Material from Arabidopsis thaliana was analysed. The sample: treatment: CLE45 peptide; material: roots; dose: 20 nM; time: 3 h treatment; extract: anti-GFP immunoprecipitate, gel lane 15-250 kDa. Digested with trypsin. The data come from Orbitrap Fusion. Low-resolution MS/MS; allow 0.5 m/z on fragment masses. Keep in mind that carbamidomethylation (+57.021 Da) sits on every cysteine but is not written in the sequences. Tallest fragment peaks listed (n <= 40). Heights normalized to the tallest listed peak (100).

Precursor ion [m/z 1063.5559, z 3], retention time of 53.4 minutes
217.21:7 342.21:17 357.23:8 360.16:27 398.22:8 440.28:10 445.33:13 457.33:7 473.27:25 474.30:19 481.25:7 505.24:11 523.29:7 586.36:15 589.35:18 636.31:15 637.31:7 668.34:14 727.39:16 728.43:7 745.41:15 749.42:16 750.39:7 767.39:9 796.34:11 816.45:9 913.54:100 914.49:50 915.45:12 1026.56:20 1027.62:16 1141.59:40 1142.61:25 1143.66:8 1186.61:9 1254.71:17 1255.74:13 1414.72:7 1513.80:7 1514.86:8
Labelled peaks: 474.30 = y4; 589.35 = y5 +D; 745.41 = y7 +GV; 816.45 = y8 +A; 913.54 = y9 +P; 1026.56 = y10 +L; 1141.59 = y11 +D; 1254.71 = y12 +L; 1513.80 = y14 +MQ; 360.16 = b3 +MID; 473.27 = b4 +I; 586.36 = b5 +L; 749.42 = b6 +Y; 357.23 = y3-H2O; 727.39 = y7-H2O; 342.21 = b3-H2O; 217.21 = a2; 445.33 = a4; 750.39 = b6 M+1; 914.49 = y9 M+1; 1027.62 = y10 M+1; 1142.61 = y11 M+1; 1255.74 = y12 M+1
Proposed sequence: MIDILYPTAQTIDSLMQLDLPAGVDVEVK
Posterior probability: 0.99
Next best: none in contention
PTMs: none | Error: +2.0 ppm | Bond coverage: 13 of 28 | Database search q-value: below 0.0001 | Stretches of unproven order: M1-D3, P7-L15, M16-Q17, G23-V24, V26-K29